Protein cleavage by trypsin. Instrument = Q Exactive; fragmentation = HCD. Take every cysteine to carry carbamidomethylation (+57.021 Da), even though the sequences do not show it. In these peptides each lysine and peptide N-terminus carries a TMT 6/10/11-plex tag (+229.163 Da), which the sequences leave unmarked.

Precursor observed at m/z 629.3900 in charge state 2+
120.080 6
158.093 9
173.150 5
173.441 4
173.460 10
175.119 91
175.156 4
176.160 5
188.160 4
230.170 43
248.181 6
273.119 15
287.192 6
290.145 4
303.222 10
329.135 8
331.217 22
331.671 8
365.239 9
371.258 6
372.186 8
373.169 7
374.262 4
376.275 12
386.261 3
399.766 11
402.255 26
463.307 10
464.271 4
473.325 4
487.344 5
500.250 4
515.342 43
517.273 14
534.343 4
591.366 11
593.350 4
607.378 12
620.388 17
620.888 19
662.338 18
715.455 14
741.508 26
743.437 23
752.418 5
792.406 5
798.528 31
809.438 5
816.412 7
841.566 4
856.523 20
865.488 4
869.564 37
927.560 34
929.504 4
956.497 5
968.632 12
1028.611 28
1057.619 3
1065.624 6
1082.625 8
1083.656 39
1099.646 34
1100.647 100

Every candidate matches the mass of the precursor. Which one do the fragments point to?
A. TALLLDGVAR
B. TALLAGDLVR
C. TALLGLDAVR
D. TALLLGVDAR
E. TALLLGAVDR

Choice E (TALLLGAVDR). Matched b and y ions per candidate: 10 for A, 8 for B, 9 for C, 11 for D and 14 for E.

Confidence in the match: almost certain, 99%
Assignments:
ion	m/z
y1 +R	175.12
y2 +D	290.15
y5 +GAV	517.27
y7 +LL	743.44
y8 +L	856.52
y9 +A	927.56
b1 +T	331.22
b2 +A	402.26
b3 +L	515.34
b5 +LL	741.51
b6 +G	798.53
b7 +A	869.56
b8 +V	968.63
b9 +D	1083.66
y1-NH3	158.09
y2-NH3	273.12
y3-NH3	372.19
y5-NH3	500.25
a1	303.22
a2	374.26
a3	487.34
a7	841.57
precursor-H2O 2+	620.39
whole tag	230.17
precursor-H2O 2+ isotope	620.89